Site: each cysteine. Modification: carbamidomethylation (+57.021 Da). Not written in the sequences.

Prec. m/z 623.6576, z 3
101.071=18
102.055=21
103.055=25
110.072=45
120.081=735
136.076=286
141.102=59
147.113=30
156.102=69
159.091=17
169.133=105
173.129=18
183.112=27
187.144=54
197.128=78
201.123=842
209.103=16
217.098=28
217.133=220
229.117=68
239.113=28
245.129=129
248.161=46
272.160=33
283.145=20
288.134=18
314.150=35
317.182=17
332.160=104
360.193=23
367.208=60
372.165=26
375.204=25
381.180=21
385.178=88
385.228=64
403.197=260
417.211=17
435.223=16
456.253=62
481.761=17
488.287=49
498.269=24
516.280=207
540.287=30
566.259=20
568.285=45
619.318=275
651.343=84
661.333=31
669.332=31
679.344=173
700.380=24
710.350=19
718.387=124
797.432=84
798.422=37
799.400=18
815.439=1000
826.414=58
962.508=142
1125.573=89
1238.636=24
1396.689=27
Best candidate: DIPFSAIYFPVYAHTK [near certain]
Elemental formula: C92H129N19O23
Theoretical neutral mass: 1867.9509 Da
Explained intensity: 85%
Bond coverage: 9 of 15
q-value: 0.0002
From protein: Calcium-binding mitochondrial carrier protein Aralar1 (slc25a12, Q6PFM3)
Location: 493-508
Taxon: Danio rerio
Order not shown by the fragments: D1-I2, P3-I7, A13-H14
Annotated peaks: {"815.439": "y7", "201.123": "a2", "120.081": "imm F", "136.076": "imm Y", "619.318": "y5", "403.197": "internal-PFSA", "217.133": "internal-PF-CO", "516.280": "internal-PFSAI", "679.344": "internal-PFSAIY", "962.508": "y8", "245.129": "internal-PF", "718.387": "y6", "169.133": "internal-PV-CO", "332.160": "internal-PFS", "1125.573": "y9", "797.432": "y7-H2O", "197.128": "internal-PV", "229.117": "b2", "456.253": "y4", "367.208": "y3-H2O", "248.161": "y2", "568.285": "internal-PVYAH", "110.072": "imm H", "798.422": "y7-NH3", "314.150": "internal-PFS-H2O", "272.160": "internal-SAI", "669.332": "internal-PVYAHT", "147.113": "y1", "239.113": "internal-HT", "372.165": "internal-YAH", "700.380": "y6-H2O", "360.193": "internal-PVY", "481.761": "y8++", "435.223": "internal-SAIY", "209.103": "internal-AH"}

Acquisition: Organism(s): Danio rerio. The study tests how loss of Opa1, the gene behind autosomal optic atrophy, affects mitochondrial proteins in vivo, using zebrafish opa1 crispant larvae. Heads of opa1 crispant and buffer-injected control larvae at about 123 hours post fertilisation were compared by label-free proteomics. Experimental condition: material: larval heads. Peptides were generated by digestion with trypsin. The data come from Q Exactive. These are deconvoluted peaks, so an ion of higher charge, the precursor included, can appear at its 1+ m/z.